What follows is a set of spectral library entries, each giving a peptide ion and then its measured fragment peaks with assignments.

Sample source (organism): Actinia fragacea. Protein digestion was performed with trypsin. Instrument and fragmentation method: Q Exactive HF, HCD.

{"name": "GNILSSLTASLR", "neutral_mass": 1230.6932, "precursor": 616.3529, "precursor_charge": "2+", "mz_array": [101.071, 103.723, 116.288, 120.080, 129.066, 129.102, 141.065, 152.034, 158.092, 169.060, 173.127, 175.118, 185.164, 186.087, 187.107, 189.123, 197.128, 200.138, 201.123, 208.610, 213.159, 228.133, 240.133, 242.149, 254.149, 271.175, 273.119, 282.144, 282.179, 285.154, 288.202, 299.170, 300.189, 313.187, 324.190, 325.113, 341.181, 341.217, 353.216, 358.207, 365.215, 370.243, 375.234, 386.201, 396.223, 398.238, 410.238, 428.248, 440.247, 446.270, 509.306, 530.290, 547.270, 547.317, 660.400, 747.432, 798.445, 816.452, 834.464, 915.518, 933.532, 933.610, 1028.596, 1046.615], "intensity_array": [2, 3, 1, 3, 6, 2, 3, 2, 4, 20, 1, 8, 8, 100, 3, 1, 1, 5, 4, 1, 4, 11, 1, 2, 4, 4, 2, 3, 3, 1, 1, 34, 3, 1, 1, 1, 1, 10, 3, 2, 1, 2, 3, 2, 2, 2, 6, 3, 1, 5, 2, 2, 1, 16, 9, 20, 1, 4, 85, 2, 67, 1, 1, 27], "annotation": ["", "", "", "", "", "", "", "", "y1-NH3", "", "", "y1", "", "", "", "", "", "", "", "", "", "", "", "", "", "y2-NH3", "", "", "", "b3", "y2", "", "", "", "", "", "", "internal NIL", "", "y3-NH3", "y7-H2O 2+", "a4", "y3", "", "", "b4", "", "internal NILS", "", "y4", "", "y5-NH3", "", "y5", "y6", "y7", "", "y8-H2O", "y8", "", "", "", "", ""]}
Chance of being right: 0.99

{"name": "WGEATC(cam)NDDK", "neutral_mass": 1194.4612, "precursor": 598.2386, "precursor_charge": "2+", "mz_array": [102.055, 110.072, 129.103, 130.065, 130.087, 132.081, 133.043, 136.076, 147.113, 159.092, 170.060, 171.149, 173.129, 175.119, 185.165, 199.087, 201.123, 209.092, 210.175, 213.160, 215.103, 226.119, 227.082, 229.119, 244.108, 244.129, 244.166, 258.145, 262.140, 307.144, 328.129, 356.124, 359.156, 373.150, 377.166, 406.212, 427.162, 491.209, 505.133, 511.199, 521.239, 528.205, 555.333, 591.254, 634.213, 651.239, 655.252, 705.301, 735.259, 752.285, 766.345, 769.296, 820.326, 823.323, 836.381, 867.295, 884.322, 919.391, 934.359, 951.407, 952.360, 983.391, 991.373, 1009.387], "intensity_array": [10, 11, 58, 26, 14, 19, 6, 9, 26, 100, 41, 7, 6, 10, 96, 7, 11, 9, 14, 59, 8, 15, 27, 7, 20, 8, 11, 6, 21, 10, 12, 19, 10, 10, 7, 6, 10, 15, 8, 8, 6, 7, 71, 7, 6, 23, 13, 11, 6, 35, 9, 22, 24, 40, 9, 6, 32, 34, 6, 17, 17, 41, 6, 53], "annotation": ["imm E", "", "y1-H2O", "", "y1-NH3", "", "imm C(cam)", "", "y1", "imm W", "", "", "", "", "", "", "", "", "", "", "", "", "", "", "b2", "y2-H2O", "", "", "y2", "", "", "", "y3-H2O", "b3", "y3", "", "", "y4", "internal C(cam)NDD", "", "", "", "", "", "y5-NH3", "y5", "", "", "y6-NH3", "y6", "", "", "", "y7", "", "", "", "", "y8-H2O", "", "y8", "", "y9-H2O", "y9"]}
Chance of being right: 0.99

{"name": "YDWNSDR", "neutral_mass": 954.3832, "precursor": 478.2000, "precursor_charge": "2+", "mz_array": [101.071, 102.056, 104.053, 110.072, 112.087, 119.049, 120.081, 129.103, 130.066, 130.087, 132.081, 133.043, 136.076, 141.066, 141.102, 143.118, 147.113, 158.093, 159.092, 162.092, 169.097, 170.061, 173.129, 175.119, 186.088, 186.124, 187.087, 187.144, 199.180, 201.123, 207.113, 210.227, 215.140, 218.150, 228.134, 233.092, 235.108, 244.166, 251.103, 258.145, 273.120, 274.119, 279.098, 283.176, 284.103, 290.146, 302.114, 315.203, 322.128, 330.641, 360.152, 377.178, 474.194, 491.220, 534.813, 542.785, 561.263, 647.859, 660.273, 677.299, 774.319, 775.306, 792.326, 802.392], "intensity_array": [4, 2, 2, 15, 2, 5, 11, 19, 3, 5, 3, 2, 100, 2, 2, 3, 10, 3, 31, 2, 2, 3, 2, 23, 5, 3, 2, 7, 2, 3, 24, 2, 2, 2, 5, 15, 9, 4, 19, 2, 2, 2, 10, 4, 3, 3, 2, 6, 2, 6, 2, 11, 7, 29, 2, 6, 2, 7, 4, 54, 2, 3, 36, 3], "annotation": ["", "", "", "", "imm R-NH3", "", "", "", "", "", "", "", "imm Y", "", "", "", "", "y1-NH3", "imm W", "", "", "", "", "y1", "", "", "", "", "", "", "", "", "", "", "", "", "", "", "a2", "", "y2-NH3", "internal DW-CO", "b2", "", "", "y2", "internal DW", "", "", "y5-NH3 2+", "y3-NH3", "y3", "y4-NH3", "y4", "", "", "", "", "y5-NH3", "y5", "y6-H2O", "y6-NH3", "y6", ""]}
Chance of being right: 0.99

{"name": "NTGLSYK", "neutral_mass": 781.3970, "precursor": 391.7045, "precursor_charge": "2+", "mz_array": [102.055, 104.053, 110.071, 115.086, 120.080, 127.086, 129.065, 129.102, 130.086, 136.075, 140.070, 141.065, 143.081, 147.076, 147.112, 155.081, 157.096, 159.076, 159.112, 169.060, 169.133, 171.076, 171.112, 171.148, 175.118, 185.091, 186.086, 188.102, 195.039, 195.076, 216.097, 223.107, 240.133, 258.144, 282.143, 294.181, 306.158, 310.175, 313.185, 328.178, 329.161, 352.664, 360.188, 397.206, 400.205, 405.207, 431.236, 434.209, 443.216, 449.736, 462.265, 510.291, 518.290, 528.312, 530.303, 541.334, 558.243, 567.312, 657.310, 668.360, 678.344, 691.312, 756.375, 799.400], "intensity_array": [30, 12, 69, 11, 32, 24, 34, 100, 39, 95, 22, 17, 24, 12, 71, 27, 13, 11, 14, 28, 13, 25, 13, 19, 53, 18, 31, 37, 12, 12, 17, 16, 12, 11, 14, 13, 10, 30, 12, 17, 13, 18, 30, 66, 11, 17, 14, 12, 20, 11, 10, 29, 21, 19, 13, 15, 28, 60, 19, 16, 19, 14, 10, 24], "annotation": ["", "", "", "", "", "", "", "y1-H2O", "y1-NH3", "imm Y", "", "", "", "", "y1", "", "", "", "", "", "", "", "", "", "", "", "", "a2", "", "", "b2", "", "internal GLS-H2O", "internal GLS", "", "", "", "y2", "", "", "", "", "", "y3", "", "", "", "", "", "", "", "y4", "", "", "", "", "", "y5", "", "y6", "", "", "", ""]}
Chance of being right: 0.99

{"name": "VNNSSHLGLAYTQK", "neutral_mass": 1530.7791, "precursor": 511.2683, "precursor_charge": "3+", "mz_array": [101.072, 110.072, 113.071, 120.081, 127.087, 129.103, 130.087, 131.082, 136.076, 141.066, 147.113, 169.098, 173.129, 175.119, 186.124, 197.093, 204.135, 212.103, 214.119, 215.139, 217.083, 225.099, 229.093, 230.114, 240.135, 251.151, 257.161, 258.145, 275.172, 284.124, 301.151, 312.130, 341.195, 352.696, 376.219, 426.173, 513.279, 515.788, 539.287, 540.216, 555.324, 602.821, 603.316, 604.313, 610.320, 625.305, 653.299, 659.842, 669.369, 695.419, 699.837, 708.350, 716.862, 723.414, 780.425, 809.379, 823.404, 873.457, 877.416, 893.510, 894.439, 894.527, 895.436, 1030.570], "intensity_array": [30, 58, 14, 32, 11, 82, 32, 16, 53, 11, 47, 34, 12, 13, 17, 34, 16, 23, 38, 19, 11, 14, 22, 17, 13, 14, 20, 40, 23, 19, 53, 12, 23, 15, 51, 13, 12, 21, 30, 11, 12, 15, 16, 21, 44, 11, 13, 26, 12, 59, 30, 35, 32, 95, 100, 11, 11, 25, 12, 51, 12, 17, 20, 18], "annotation": ["imm Q", "imm H", "", "", "", "y1-H2O", "y1-NH3", "", "imm Y", "", "y1", "", "", "", "a2", "b2-NH3", "", "internal TQ-H2O", "b2", "", "", "internal SH", "internal NN", "internal TQ", "", "internal HL", "y2-H2O", "y2-NH3", "y2", "", "", "internal SSH", "", "", "y3", "internal NSSH", "", "y9 2+", "y4", "", "", "y11 2+", "", "", "y5", "", "", "y12 2+", "", "", "", "y13-NH3 2+", "y13 2+", "", "y7", "", "", "", "", "y8", "", "", "", "y9"]}
Chance of being right: 0.99